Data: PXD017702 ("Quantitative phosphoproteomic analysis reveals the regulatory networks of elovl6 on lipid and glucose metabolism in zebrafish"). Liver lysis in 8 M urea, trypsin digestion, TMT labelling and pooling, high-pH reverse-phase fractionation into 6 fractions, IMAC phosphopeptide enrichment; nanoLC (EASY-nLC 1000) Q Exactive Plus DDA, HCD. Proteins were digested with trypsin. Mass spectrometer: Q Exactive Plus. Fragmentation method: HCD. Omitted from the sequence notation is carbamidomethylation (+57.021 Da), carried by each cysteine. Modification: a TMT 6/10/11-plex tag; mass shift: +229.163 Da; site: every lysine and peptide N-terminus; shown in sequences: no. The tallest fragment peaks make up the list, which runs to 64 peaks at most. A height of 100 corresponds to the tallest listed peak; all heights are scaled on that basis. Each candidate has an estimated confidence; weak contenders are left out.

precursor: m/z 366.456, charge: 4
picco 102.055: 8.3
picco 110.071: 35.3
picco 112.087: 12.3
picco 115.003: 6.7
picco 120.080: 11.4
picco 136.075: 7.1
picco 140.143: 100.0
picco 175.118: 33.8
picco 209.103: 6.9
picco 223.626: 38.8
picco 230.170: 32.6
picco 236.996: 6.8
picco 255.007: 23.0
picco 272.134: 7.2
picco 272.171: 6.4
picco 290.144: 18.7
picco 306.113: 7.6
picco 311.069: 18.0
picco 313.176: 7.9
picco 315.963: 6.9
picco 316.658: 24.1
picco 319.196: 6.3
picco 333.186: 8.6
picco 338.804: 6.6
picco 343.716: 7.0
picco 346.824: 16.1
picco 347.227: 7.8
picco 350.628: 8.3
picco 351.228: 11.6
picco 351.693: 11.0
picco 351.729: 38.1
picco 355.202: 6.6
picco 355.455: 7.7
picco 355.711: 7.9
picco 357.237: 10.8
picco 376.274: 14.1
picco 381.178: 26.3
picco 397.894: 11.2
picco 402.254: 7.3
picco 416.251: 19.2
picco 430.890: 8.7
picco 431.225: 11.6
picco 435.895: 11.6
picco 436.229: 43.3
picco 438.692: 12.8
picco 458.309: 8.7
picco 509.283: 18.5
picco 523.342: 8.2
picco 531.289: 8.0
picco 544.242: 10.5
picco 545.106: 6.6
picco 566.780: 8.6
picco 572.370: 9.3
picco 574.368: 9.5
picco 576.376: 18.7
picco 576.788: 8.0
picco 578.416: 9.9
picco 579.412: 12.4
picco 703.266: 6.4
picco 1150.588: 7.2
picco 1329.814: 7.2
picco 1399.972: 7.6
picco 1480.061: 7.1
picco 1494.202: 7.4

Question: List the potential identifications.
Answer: KDEADRDR
Conf.: 0.99
Other possibilities: none found

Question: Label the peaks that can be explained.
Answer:
223.626 y3++
351.729 b2++
175.118 y1
230.170 intact tag
381.178 y6++
316.658 y5++
416.251 b3++
290.144 y2
509.283 b5++
438.692 y7++
112.087 R-NH3 immonium
544.242 y4-NH3
102.055 E immonium
272.134 y2-H2O

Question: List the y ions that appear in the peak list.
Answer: y1, y2, y3, y5, y6 and y7.

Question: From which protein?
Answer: Cadherin-5 (cdh5, Q68SP4), residues 695 to 702; the same sequence is also encoded elsewhere (other genes: 1).

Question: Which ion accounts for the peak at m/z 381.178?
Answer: Ion: y6++. m/z: 381.178. Corresponds to the last 6 residues (EADRDR), charge 2+.

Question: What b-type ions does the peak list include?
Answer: b2, b3 and b5.